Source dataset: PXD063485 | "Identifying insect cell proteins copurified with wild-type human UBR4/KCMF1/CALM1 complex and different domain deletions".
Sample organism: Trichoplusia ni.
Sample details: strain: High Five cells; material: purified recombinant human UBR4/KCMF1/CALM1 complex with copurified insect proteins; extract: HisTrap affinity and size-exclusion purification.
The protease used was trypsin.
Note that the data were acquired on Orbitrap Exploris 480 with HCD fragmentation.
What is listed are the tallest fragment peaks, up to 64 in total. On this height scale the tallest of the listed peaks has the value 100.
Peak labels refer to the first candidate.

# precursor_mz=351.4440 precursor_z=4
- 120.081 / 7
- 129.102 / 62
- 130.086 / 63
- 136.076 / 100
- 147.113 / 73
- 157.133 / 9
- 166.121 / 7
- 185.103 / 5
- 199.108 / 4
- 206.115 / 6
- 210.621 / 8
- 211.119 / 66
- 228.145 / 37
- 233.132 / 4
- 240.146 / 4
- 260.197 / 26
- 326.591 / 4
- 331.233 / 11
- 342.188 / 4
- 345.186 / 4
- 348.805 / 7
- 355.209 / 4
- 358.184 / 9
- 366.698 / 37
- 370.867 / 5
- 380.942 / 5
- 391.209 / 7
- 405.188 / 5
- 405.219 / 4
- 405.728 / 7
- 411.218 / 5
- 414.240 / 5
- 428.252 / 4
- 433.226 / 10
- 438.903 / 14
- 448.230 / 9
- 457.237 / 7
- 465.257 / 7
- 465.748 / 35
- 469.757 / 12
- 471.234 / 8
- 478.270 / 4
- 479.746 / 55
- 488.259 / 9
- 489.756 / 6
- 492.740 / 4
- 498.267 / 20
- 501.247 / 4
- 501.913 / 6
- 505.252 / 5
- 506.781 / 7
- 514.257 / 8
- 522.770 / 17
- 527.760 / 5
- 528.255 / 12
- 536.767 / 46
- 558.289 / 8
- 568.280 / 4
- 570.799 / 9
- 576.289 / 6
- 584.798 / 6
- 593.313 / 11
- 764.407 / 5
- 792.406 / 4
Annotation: y1 +K (147.113) | y2 +L (260.197) | y3 +A (331.233) | y3++ (166.121) | y7++ (414.240) | y8++ +Q (478.270) | y9++ +G (506.781) | b2 +AR (228.145) | b3 +Y (391.209) | b4 +G (448.230) | b5 +Q (576.289) | b6++ +R (366.698) | b8++ +PE (479.746) | b9++ +N (536.767) | b9+++ (358.184) | y1-H2O (129.102) | y1-NH3 (130.086) | y4-NH3 (428.252) | y7-NH3++ (405.728) | y8-NH3++ (469.757) | y9-NH3++ (498.267) | b2-NH3 (211.119) | b8-NH3++ (471.234) | b9-H2O++ (527.760) | b9-NH3++ (528.255) | GQR internal (342.188) | RYGQ internal (505.252) | Y immonium (136.076)
Best candidate: ARYGQRPENALK (firm)
Calculated monoisotopic mass: 1401.7477 Da
Share of listed intensity explained: 73%
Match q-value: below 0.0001
Precursor neutral mass: 1401.747 Da
Order not fixed by the main ion series: A1-R2, P7-E8